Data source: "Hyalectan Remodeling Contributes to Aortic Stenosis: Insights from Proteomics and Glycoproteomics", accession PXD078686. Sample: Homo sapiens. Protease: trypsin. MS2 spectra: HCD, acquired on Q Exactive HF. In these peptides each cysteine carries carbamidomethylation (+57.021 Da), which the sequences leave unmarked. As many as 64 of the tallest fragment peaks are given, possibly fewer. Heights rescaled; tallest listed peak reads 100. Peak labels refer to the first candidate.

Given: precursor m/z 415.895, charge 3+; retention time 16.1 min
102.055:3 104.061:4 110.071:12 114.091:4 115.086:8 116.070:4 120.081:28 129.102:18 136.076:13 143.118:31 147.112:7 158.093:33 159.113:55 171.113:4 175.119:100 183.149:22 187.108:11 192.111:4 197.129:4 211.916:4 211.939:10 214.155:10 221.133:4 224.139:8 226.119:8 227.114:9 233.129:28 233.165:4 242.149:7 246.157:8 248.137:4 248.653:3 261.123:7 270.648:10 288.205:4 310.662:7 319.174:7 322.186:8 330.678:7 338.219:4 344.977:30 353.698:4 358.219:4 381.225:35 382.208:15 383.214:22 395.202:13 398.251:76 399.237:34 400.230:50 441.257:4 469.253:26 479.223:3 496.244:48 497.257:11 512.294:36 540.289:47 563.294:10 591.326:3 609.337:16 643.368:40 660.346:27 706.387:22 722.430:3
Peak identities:
* 175.119 = y1
* 395.202 = y3
* 496.244 = y4
* 609.337 = y5
* 706.387 = y6
* 353.698 = y6^2
* 469.253 = b4
* 540.289 = b5
* 270.648 = b5^2
* 319.174 = b6^2
* 158.093 = y1-NH3
* 479.223 = y4-NH3
* 591.326 = y5-H2O
* 227.114 = b2-NH3
* 310.662 = b6-NH3^2
* 441.257 = a4
* 512.294 = a5
* 136.076 = imm Y
Peptide: SRPQAPITGYR
Confidence: confident, 99%
Intensity explained: 36%
Backbone bonds with an ion: 6 of 10
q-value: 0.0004
From protein: Fibronectin (FN1, P02751)
Protein positions: 832-842
Protein's organism: Homo sapiens
Residues the ladder does not order: S1-Q4, G9-Y10